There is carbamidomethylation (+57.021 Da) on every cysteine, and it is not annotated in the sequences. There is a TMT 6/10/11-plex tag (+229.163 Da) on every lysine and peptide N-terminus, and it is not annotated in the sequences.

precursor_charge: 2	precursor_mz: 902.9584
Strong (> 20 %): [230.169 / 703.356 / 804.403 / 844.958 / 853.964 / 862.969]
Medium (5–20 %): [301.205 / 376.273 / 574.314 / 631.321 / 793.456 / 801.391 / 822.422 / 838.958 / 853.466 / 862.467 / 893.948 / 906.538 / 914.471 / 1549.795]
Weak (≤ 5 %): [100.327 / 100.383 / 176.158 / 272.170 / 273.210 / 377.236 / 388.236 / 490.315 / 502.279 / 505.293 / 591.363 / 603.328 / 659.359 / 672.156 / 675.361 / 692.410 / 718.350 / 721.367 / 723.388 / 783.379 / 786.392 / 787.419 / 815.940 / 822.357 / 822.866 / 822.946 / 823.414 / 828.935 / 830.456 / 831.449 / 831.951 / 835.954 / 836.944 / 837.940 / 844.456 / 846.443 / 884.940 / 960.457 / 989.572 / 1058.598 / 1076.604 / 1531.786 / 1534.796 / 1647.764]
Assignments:
| m/z | ion |
|---|---|
| 376.273 | y1 +K |
| 490.315 | y2 +N |
| 591.363 | y3 +T |
| 692.410 | y4 +T |
| 793.456 | y5 +T |
| 906.538 | y6 +I |
| 301.205 | b1 +A |
| 388.236 | b2 +S |
| 502.279 | b3 +N |
| 631.321 | b4 +E |
| 718.350 | b5 +S |
| 989.572 | y7-H3PO4 |
| 1076.604 | y8-H3PO4 |
| 603.328 | y9-H3PO4 2+ |
| 801.391 | b6-H3PO4 |
| 914.471 | b7-H3PO4 |
| 273.210 | a1 |
| 853.964 | parent-H3PO4 2+ |
| 893.948 | parent-H2O 2+ |
| 230.169 | tag ion |
Putative peptide: ASNEST(+79.97)ITTTNK
Match confidence: fairly high, 95%
Modified residues: phosphorylation on T6
Elemental formula: C66[13C]8H128N17[15N]2O30P
Mass error: +0.1 ppm
Share of listed intensity explained: 43%
Bonds covered: 11 of 11
From protein: Probable serine/threonine-protein kinase CA_C1728 (CA_C1728, Q97IC2)
Protein positions: 157-168
Residues the ladder does not order: none

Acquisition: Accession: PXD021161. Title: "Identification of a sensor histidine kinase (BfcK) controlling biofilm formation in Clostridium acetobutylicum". The specimen is from Clostridium acetobutylicum. Peptides were generated by digestion with trypsin. Spectra were recorded on Q Exactive using HCD fragmentation.